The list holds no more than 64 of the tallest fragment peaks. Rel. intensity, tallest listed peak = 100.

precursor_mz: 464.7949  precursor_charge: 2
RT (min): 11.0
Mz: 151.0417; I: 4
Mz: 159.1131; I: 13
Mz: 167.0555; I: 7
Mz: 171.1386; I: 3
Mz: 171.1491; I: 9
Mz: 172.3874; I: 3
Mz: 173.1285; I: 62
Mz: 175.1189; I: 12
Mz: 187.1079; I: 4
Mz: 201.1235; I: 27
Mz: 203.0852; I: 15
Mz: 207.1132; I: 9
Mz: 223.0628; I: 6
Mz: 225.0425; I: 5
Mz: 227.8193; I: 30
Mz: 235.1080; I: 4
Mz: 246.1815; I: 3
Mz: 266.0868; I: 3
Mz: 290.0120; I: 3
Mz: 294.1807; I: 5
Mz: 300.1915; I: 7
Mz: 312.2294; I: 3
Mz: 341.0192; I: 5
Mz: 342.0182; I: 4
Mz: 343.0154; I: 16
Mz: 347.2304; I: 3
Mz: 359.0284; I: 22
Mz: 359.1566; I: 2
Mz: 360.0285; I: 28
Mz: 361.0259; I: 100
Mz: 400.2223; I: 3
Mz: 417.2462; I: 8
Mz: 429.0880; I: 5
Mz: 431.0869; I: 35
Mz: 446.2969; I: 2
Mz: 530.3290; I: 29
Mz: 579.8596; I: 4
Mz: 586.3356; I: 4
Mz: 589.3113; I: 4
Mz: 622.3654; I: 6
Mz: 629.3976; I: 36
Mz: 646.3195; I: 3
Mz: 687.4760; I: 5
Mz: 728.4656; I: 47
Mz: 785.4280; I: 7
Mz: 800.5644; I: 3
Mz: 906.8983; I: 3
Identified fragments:
- a2, 173.1285
- y1, 175.1189
- b2, 201.1235
- b3, 300.1915
- internal IVV, 312.2294
- y3-NH3, 400.2223
- y3, 417.2462
- y4, 530.3290
- y5, 629.3976
- y6, 728.4656
Leading candidate: SIVVLIER, confident, 99%
Monoisotopic mass: 927.5753 Da
Precursor error: -0.1 ppm
Observed mass: 927.575 Da
Residues the ladder does not order: S1-I2, I6-E7

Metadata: Proteins were digested with trypsin. Spectra were acquired on Orbitrap Exploris 240.